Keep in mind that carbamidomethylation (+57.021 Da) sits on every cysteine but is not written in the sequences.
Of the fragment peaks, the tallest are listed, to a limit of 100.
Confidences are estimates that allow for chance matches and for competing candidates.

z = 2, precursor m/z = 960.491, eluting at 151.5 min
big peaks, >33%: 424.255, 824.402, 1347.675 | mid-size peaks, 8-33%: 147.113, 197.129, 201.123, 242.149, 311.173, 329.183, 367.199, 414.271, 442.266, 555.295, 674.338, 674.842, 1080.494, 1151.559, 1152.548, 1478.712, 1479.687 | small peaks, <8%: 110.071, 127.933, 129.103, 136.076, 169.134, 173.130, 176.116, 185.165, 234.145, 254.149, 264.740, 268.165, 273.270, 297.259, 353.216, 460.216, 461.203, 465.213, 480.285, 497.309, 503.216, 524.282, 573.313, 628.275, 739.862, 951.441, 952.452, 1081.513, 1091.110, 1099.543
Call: SLAGLMPVAQQPVYCASK (confidence 0.99)
Chemical formula: C84H138N22O25S2
Monoisotopic mass: 1918.9645 Da
Share of listed intensity explained: 79%
From protein: 15-hydroxyprostaglandin dehydrogenase [NAD(+)] (HPGD, P15428)
Residues: 138-155
Taxon: Homo sapiens
Assignments: y1-H2O = 129.103, imm. Y = 136.076, y1 = 147.113, internal PV-CO = 169.134, a2 = 173.130, internal PV = 197.129, b2 = 201.123, y2 = 234.145, internal LAG = 242.149, b3-H2O = 254.149, internal PVA = 268.165, b4-H2O = 311.173, b4 = 329.183, a5 = 414.271, b5-H2O = 424.255, b5 = 442.266, y4 = 465.213, internal PVAQQ = 524.282, b6-H2O = 555.295, b6 = 573.313, y5 = 628.275, y12²⁺ = 674.338, y12²⁺ isotope = 674.842, y13²⁺ = 739.862, y7 = 824.402, y8 = 952.452, y10 = 1151.559, y12 = 1347.675, y13 = 1478.712

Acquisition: Sampled organism(s): Homo sapiens. Recorded for this sample: method: Q Exactive, LC-MS/MS. MS/MS fragmentation: HCD.